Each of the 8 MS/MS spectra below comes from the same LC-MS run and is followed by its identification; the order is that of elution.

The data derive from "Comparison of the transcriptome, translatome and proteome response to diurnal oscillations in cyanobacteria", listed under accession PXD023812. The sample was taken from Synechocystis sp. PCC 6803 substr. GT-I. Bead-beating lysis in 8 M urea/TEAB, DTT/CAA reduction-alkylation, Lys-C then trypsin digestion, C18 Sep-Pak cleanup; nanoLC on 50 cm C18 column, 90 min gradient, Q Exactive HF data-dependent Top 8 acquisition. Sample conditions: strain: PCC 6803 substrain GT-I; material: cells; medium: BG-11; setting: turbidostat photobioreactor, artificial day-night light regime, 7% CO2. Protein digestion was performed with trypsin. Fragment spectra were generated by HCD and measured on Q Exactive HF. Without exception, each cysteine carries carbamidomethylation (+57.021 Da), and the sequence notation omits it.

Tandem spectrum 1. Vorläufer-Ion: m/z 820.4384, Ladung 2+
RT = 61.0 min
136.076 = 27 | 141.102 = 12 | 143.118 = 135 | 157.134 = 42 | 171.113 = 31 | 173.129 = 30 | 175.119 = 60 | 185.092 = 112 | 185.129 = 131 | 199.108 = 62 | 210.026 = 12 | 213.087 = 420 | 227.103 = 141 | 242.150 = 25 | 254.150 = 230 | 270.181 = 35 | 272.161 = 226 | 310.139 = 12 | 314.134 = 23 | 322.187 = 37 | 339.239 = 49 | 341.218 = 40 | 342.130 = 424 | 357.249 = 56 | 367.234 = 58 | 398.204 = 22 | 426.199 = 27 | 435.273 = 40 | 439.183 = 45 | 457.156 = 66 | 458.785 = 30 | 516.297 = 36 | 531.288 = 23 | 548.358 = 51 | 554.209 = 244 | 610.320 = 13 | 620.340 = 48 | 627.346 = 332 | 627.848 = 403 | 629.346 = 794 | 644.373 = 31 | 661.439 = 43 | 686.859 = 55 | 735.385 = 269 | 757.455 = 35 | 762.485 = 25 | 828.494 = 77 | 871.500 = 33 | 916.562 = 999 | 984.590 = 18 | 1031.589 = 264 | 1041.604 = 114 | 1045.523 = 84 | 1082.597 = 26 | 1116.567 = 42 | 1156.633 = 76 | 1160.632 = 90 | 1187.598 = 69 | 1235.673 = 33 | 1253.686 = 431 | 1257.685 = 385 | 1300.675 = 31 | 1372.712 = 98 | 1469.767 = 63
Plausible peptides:
  GIPDPEDPGTILLFR (firm, 99%)
Chemical formula: C75H118N18O23
Calculated mass: 1638.8617 Da
Intensity explained: 70%
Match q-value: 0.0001
Annotated peaks: {"y1+": 175.119, "y2+": 322.187, "y3+": 435.273, "y4+": 548.358, "y5+": 661.439, "y6+": 762.485, "y8+": 916.562, "y8++": 458.785, "y9+": 1031.589, "y9++": 516.297, "y10+": 1160.632, "y11+": 1257.685, "y11++": 629.346, "y12+": 1372.712, "y12++": 686.859, "y13+": 1469.767, "y13++": 735.385, "b2+": 171.113, "y11-H2O++": 620.340, "b12-H2O+": 1187.598, "b13-H2O+": 1300.675, "a2+": 143.118, "internal PD-CO": 185.092, "internal PE-CO": 199.108, "internal PD": 213.087, "internal PE": 227.103, "internal GTI-H2O": 254.150, "internal GTI": 272.161, "internal PDP": 310.139, "internal DPE": 342.130, "internal PDPE": 439.183, "internal DPED": 457.156, "internal PDPED": 554.209}

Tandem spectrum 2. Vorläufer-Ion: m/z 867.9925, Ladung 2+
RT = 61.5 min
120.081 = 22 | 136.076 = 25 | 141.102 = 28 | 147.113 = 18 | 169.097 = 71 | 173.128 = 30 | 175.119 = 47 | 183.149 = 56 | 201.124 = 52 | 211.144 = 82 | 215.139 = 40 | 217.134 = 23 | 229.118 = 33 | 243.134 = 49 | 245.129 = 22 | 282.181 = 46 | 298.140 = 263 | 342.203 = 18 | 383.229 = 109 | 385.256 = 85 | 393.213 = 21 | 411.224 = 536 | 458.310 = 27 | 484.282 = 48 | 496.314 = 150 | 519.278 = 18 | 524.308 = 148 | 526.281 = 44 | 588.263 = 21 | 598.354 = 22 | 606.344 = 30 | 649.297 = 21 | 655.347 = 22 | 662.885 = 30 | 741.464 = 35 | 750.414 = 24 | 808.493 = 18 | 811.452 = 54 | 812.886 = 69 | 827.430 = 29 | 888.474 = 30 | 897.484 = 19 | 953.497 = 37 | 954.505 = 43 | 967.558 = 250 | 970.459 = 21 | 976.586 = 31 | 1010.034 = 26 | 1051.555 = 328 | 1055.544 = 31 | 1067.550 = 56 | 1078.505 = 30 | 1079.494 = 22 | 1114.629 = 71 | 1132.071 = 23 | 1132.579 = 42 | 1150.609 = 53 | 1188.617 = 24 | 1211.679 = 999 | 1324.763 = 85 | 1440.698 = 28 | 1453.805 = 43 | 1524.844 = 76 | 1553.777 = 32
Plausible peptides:
  IPAELPFPESGLVPLR (firm, 99%)
Chemical formula: C82H131N19O22
Calculated mass: 1733.9716 Da
Intensity explained: 73%
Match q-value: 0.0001
Annotated peaks: {"y1+": 175.119, "y3+": 385.256, "y7+": 741.464, "y9+": 967.558, "y9++": 484.282, "y10+": 1114.629, "y11+": 1211.679, "y11++": 606.344, "y12+": 1324.763, "y12++": 662.885, "y13+": 1453.805, "y14+": 1524.844, "y15++": 811.452, "b2+": 211.144, "b3+": 282.181, "b4+": 411.224, "b5+": 524.308, "b4-H2O+": 393.213, "b7-H2O+": 750.414, "a2+": 183.149, "a4+": 383.229, "a5+": 496.314, "internal PA-CO": 141.102, "internal PA": 169.097, "internal EL-CO": 215.139, "internal PF-CO": 217.134, "internal EL": 243.134, "internal PF": 245.129, "internal PAE": 298.140, "internal PAELPF": 655.347, "imm(F)": 120.081}

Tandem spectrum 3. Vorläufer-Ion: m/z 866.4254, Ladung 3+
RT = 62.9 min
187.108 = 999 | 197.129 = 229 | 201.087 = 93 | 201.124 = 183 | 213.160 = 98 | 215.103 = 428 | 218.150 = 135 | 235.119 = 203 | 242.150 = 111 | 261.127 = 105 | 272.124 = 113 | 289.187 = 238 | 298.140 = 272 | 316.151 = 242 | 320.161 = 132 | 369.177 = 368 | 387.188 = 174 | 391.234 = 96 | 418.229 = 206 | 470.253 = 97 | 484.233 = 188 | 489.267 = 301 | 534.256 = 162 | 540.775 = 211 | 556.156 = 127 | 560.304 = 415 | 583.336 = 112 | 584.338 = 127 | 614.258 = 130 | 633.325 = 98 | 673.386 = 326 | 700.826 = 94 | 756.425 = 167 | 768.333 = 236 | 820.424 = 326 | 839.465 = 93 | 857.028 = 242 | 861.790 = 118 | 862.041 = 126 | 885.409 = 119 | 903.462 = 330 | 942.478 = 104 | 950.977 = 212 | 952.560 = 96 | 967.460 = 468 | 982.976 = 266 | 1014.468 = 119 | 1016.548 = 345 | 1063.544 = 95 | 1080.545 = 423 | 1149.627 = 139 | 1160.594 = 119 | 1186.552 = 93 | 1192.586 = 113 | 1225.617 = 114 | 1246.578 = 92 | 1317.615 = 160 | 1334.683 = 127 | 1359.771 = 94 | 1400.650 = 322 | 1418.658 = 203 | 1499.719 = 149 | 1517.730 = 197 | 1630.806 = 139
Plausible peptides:
  DVTAFVPHTYDATVLM[Oxidation]M[Oxidation]LAAEAAK (firm, 99%)
Chemical formula: C115H181N27O37S2
Calculated mass: 2596.2553 Da
Intensity explained: 78%
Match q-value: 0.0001
Annotated peaks: {"y2+": 218.150, "y3+": 289.187, "y4+": 418.229, "y5+": 489.267, "y6+": 560.304, "y7+": 673.386, "y8+": 820.424, "y9+": 967.460, "y9++": 484.233, "y10+": 1080.545, "y10++": 540.775, "y18++": 982.976, "b2+": 215.103, "b3+": 316.151, "b4+": 387.188, "b5+": 534.256, "b6+": 633.325, "b11+": 1246.578, "b12+": 1317.615, "b13+": 1418.658, "b14+": 1517.730, "b15+": 1630.806, "y2-NH3+": 201.124, "y8-CH4SO+": 756.425, "y9-CH4SO+": 903.462, "y10-CH4SO+": 1016.548, "y18-CH4SO++": 950.977, "b3-H2O+": 298.140, "b4-H2O+": 369.177, "b13-H2O+": 1400.650, "b13-H2O++": 700.826, "b14-H2O+": 1499.719, "a2+": 187.108, "internal VP": 197.129, "internal AE": 201.087, "internal VL": 213.160, "internal PH": 235.119, "internal LM[Oxidation]": 261.127, "internal AAE": 272.124, "internal TAF": 320.161, "internal PHTYD": 614.258}

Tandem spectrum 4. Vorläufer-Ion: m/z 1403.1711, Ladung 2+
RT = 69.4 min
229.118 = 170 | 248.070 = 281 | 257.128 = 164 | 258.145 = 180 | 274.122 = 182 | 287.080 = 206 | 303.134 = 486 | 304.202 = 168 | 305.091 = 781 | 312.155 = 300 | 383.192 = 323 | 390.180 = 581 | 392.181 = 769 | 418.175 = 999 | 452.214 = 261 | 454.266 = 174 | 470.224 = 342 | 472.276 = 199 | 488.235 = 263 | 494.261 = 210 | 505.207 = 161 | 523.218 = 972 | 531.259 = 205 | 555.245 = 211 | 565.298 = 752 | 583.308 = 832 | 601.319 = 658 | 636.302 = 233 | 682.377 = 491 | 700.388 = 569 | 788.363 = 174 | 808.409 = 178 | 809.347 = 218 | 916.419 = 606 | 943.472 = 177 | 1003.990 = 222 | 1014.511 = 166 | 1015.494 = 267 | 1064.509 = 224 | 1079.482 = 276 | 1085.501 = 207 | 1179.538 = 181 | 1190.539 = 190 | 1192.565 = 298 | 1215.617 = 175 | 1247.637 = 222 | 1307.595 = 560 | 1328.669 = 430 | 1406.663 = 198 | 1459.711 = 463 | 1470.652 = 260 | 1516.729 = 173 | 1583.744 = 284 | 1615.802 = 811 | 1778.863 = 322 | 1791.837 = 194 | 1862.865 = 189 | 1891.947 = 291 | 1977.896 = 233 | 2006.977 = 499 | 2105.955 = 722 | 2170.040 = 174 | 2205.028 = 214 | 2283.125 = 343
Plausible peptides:
  EVTASLVGADAGKEMGVYLDYICSGLS (firm, 99%)
Chemical formula: C121H193N29O43S2
Calculated mass: 2804.3248 Da
Intensity explained: 67%
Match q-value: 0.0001
Annotated peaks: {"y5+": 523.218, "y6+": 636.302, "y10+": 1190.539, "y16+": 1791.837, "y17+": 1862.865, "y18+": 1977.896, "y20+": 2105.955, "y21+": 2205.028, "b2+": 229.118, "b5+": 488.235, "b6+": 601.319, "b7+": 700.388, "b10+": 943.472, "b11+": 1014.511, "b14+": 1328.669, "b15+": 1459.711, "b16+": 1516.729, "b17+": 1615.802, "b17++": 808.409, "b18+": 1778.863, "b19+": 1891.947, "b20+": 2006.977, "b20++": 1003.990, "b21+": 2170.040, "b22+": 2283.125, "y3-H2O+": 258.145, "y5-H2O+": 505.207, "b3-H2O+": 312.155, "b4-H2O+": 383.192, "b5-H2O+": 470.224, "b6-H2O+": 583.308, "b7-H2O+": 682.377, "internal CS": 248.070, "internal IC": 274.122, "internal CSG-H2O": 287.080, "internal CSG": 305.091, "internal YLD": 392.181, "internal ICSG": 418.175, "internal YLDY": 555.245}

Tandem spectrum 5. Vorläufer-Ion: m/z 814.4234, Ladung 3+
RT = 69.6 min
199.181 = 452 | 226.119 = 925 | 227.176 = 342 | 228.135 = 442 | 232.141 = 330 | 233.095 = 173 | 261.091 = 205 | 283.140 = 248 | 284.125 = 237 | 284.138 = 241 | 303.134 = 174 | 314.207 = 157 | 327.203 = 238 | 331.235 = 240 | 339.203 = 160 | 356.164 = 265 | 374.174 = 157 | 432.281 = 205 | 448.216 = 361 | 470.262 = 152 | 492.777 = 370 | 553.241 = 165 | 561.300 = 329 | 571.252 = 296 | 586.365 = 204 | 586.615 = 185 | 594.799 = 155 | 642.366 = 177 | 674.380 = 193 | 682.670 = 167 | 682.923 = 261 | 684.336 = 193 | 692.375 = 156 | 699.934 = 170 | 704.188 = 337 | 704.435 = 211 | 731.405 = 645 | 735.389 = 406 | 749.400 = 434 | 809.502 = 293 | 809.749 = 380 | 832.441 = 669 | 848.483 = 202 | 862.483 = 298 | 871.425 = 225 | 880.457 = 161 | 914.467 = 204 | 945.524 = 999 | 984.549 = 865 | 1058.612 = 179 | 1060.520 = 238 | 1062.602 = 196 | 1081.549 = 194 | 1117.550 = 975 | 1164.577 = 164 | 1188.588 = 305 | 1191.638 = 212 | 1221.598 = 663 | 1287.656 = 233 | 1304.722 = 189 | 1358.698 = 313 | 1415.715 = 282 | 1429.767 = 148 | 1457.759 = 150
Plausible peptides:
  LLSPGEPWLNLGSDNLCLMALK (good, 90%)
Chemical formula: C109H177N27O32S2
Calculated mass: 2440.2494 Da
Intensity explained: 16%
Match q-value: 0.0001
Annotated peaks: {"y3+": 331.235, "y6+": 735.389, "y10+": 1164.577, "y11+": 1221.598, "b2+": 227.176, "b3+": 314.207, "b8+": 880.457, "y9-NH3+": 1060.520, "y16-NH3++": 914.467, "a2+": 199.181}

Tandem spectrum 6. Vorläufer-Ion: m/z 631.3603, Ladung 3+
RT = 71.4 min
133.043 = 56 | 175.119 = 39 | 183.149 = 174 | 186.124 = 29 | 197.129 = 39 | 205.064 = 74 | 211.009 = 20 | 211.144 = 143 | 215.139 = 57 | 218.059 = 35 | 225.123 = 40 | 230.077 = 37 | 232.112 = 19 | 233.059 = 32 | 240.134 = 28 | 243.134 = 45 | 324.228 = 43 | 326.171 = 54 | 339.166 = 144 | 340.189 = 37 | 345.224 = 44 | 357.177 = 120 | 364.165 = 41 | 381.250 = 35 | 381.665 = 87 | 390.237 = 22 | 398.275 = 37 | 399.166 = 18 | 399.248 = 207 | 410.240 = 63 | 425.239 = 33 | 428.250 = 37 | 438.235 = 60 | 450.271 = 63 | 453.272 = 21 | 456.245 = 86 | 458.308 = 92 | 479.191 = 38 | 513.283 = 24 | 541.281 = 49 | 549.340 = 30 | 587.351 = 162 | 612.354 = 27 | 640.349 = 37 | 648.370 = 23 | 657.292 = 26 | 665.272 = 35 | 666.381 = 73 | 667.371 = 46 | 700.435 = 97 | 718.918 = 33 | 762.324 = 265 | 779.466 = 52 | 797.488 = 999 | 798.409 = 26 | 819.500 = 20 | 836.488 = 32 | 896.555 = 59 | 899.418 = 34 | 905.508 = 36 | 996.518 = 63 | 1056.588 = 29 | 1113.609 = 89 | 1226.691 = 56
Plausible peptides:
  ELNVPLLGCVPLEIGLR (firm, 99%)
Chemical formula: C85H146N22O24S
Calculated mass: 1891.0601 Da
Intensity explained: 73%
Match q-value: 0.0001
Annotated peaks: {"y1+": 175.119, "y3+": 345.224, "y4+": 458.308, "y5+": 587.351, "y6+": 700.435, "y7+": 797.488, "y7++": 399.248, "y8+": 896.555, "y9+": 1056.588, "y10+": 1113.609, "y11+": 1226.691, "y13++": 718.918, "b2+": 243.134, "b3+": 357.177, "b4+": 456.245, "b6+": 666.381, "b7+": 779.466, "b8+": 836.488, "b9+": 996.518, "b2-H2O+": 225.123, "b3-H2O+": 339.166, "b4-H2O+": 438.235, "b6-H2O+": 648.370, "a2+": 215.139, "a4+": 428.250, "internal PL-CO": 183.149, "internal VP": 197.129, "internal PL": 211.144, "internal GC": 218.059, "internal PLL": 324.228, "internal PLE": 340.189, "internal PLLG": 381.250, "internal PLEI": 453.272, "internal PLLGC": 541.281, "internal PLLGCV": 640.349, "imm(C(cam))": 133.043}

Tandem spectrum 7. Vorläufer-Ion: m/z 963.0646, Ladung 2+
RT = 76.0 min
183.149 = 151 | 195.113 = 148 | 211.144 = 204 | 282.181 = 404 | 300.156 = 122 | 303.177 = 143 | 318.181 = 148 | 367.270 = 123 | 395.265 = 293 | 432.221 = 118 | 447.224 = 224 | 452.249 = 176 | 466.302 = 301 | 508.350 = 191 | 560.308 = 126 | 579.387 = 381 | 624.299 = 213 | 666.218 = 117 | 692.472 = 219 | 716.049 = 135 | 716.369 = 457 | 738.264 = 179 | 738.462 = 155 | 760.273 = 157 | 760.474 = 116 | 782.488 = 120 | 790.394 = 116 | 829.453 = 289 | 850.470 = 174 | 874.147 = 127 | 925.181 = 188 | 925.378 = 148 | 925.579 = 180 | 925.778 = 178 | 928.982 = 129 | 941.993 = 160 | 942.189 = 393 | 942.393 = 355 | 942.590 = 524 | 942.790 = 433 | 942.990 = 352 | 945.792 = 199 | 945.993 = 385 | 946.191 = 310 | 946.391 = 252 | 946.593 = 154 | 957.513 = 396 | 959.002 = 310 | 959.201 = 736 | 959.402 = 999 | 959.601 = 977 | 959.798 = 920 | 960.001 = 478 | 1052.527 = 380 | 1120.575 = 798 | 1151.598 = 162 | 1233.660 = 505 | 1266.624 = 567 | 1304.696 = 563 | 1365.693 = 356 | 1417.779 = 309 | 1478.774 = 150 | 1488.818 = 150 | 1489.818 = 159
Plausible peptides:
  LLPLALALYQLGQVEGAR (firm, 99%)
Chemical formula: C89H149N23O24
Calculated mass: 1924.1146 Da
Intensity explained: 30%
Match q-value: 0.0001
Annotated peaks: {"y3+": 303.177, "y4+": 432.221, "y7+": 716.369, "y8+": 829.453, "y9+": 957.513, "y10+": 1120.575, "y11+": 1233.660, "y12+": 1304.696, "y13+": 1417.779, "y14+": 1488.818, "b5+": 508.350, "b7+": 692.472, "internal PLA": 282.181, "internal LPLA": 395.265, "internal PLALA": 466.302, "internal PLALAL": 579.387, "y14+ isotope": 1489.818}

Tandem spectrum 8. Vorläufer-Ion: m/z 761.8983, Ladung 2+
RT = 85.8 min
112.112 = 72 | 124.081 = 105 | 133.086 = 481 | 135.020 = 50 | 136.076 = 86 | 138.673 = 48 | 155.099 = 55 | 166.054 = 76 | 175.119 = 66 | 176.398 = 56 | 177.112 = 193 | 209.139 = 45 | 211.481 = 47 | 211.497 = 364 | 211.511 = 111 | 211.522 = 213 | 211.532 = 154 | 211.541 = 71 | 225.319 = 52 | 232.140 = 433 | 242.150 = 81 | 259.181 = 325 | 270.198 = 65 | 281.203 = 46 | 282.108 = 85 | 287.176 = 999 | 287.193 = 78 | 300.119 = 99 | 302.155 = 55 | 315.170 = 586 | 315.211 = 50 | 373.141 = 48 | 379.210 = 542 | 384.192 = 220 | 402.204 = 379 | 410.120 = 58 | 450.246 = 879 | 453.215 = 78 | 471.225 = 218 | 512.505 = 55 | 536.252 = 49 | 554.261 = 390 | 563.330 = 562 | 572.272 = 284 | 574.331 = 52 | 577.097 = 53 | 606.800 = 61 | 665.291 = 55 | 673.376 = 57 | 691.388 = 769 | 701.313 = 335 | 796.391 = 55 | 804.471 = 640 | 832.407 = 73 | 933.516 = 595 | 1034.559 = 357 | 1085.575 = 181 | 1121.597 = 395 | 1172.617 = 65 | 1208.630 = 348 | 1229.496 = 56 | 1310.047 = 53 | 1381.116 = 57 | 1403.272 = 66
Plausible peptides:
  INSSTSLLM[Oxidation]ERQK (good, 85%)
  something unlisted (speculative, 15%)
Chemical formula: C62H111N19O23S
Calculated mass: 1521.7821 Da
Intensity explained: 29%
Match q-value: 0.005
Annotated peaks: {"y7+": 933.516, "y9+": 1121.597, "y10+": 1208.630, "b3+": 315.170, "b4+": 402.204, "b4-H2O+": 384.192, "b6-H2O+": 572.272, "a3+": 287.176}